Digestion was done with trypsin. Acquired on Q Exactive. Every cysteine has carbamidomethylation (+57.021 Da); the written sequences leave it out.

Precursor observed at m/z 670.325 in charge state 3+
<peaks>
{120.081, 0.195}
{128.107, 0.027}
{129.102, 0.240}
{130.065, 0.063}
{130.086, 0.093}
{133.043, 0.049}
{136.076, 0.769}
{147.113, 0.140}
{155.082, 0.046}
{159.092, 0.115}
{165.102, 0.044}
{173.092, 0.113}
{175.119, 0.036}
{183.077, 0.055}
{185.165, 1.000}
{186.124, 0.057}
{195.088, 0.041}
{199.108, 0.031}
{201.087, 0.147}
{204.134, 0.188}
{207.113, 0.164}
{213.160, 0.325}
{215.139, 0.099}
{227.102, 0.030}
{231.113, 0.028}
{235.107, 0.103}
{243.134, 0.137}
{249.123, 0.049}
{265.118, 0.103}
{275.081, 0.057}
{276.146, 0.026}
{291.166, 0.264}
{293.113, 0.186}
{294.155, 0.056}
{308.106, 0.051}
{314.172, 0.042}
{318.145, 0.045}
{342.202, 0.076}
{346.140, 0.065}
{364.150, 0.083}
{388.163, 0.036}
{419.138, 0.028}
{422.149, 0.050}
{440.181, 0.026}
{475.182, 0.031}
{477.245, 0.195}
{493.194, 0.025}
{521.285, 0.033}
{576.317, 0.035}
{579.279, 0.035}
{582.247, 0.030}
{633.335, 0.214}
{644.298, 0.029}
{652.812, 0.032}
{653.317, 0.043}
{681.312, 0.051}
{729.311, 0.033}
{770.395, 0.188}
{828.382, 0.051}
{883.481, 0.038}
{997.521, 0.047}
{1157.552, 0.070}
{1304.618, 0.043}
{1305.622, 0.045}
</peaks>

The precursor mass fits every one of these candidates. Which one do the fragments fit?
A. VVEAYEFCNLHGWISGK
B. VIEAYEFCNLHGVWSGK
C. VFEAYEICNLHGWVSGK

B, i.e. VIEAYEFCNLHGVWSGK.

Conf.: 0.99
Assigned peaks:
147.113  y1
204.134  y2
291.166  y3
477.245  y4
576.317  y5
633.335  y6
770.395  y7
883.481  y8
997.521  y9
1157.552  y10
579.279  y10++
1304.618  y11
652.812  y11++
213.160  b2
342.202  b3
129.102  y1-H2O
130.086  y1-NH3
186.124  y2-H2O
644.298  y11-NH3++
185.165  a2
173.092  internal EA-CO
183.077  internal EA-H2O
195.088  internal HG
201.087  internal EA
207.113  internal AY-CO
215.139  internal IE-CO
235.107  internal AY
243.134  internal IE
265.118  internal YE-CO
275.081  internal CN
293.113  internal YE
294.155  internal HGV
308.106  internal FC
314.172  internal IEA
346.140  internal EAY-H2O
364.150  internal EAY
388.163  internal CNL
422.149  internal FCN
440.181  internal YEF
493.194  internal EAYE
120.081  immonium F
133.043  immonium C(cam)
136.076  immonium Y
159.092  immonium W
653.317  y11++ isotope
1305.622  y11 isotope